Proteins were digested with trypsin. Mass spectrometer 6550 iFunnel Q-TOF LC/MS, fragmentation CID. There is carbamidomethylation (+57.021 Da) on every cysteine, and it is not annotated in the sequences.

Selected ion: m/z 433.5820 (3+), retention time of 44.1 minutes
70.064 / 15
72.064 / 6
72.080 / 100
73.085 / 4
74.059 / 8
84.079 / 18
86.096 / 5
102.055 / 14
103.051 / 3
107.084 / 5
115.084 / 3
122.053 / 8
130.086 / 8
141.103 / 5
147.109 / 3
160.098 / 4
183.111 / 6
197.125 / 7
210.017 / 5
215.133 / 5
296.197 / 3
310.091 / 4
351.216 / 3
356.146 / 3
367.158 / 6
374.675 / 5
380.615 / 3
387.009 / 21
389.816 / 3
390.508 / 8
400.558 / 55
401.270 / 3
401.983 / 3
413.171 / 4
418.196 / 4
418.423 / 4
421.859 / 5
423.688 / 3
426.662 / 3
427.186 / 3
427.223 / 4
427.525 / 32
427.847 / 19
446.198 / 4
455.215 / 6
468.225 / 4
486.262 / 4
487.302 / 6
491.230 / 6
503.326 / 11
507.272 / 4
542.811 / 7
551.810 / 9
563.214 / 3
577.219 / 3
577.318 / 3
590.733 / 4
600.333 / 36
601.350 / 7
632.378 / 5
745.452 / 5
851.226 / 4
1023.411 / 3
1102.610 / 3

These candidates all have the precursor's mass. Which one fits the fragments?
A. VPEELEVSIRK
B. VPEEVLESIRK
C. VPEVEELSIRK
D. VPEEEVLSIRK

B, i.e. VPEEVLESIRK. Matched b and y ions: 7 for A, 9 for B, 7 for C and 7 for D.

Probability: 99%
Fragment assignments: 74.059 y1++, 503.326 y4, 632.378 y5, 745.452 y6, 1102.610 y9, 551.810 y9++, 600.333 y10++, 400.558 y10+++, 197.125 b2, 455.215 b4, 130.086 y1-NH3, 542.811 y9-H2O++, 356.146 internal PEE, 70.064 imm(P), 72.080 imm(V), 84.079 imm(K-NH3), 86.096 imm(L/I), 102.055 imm(E), 73.085 imm(V) M+1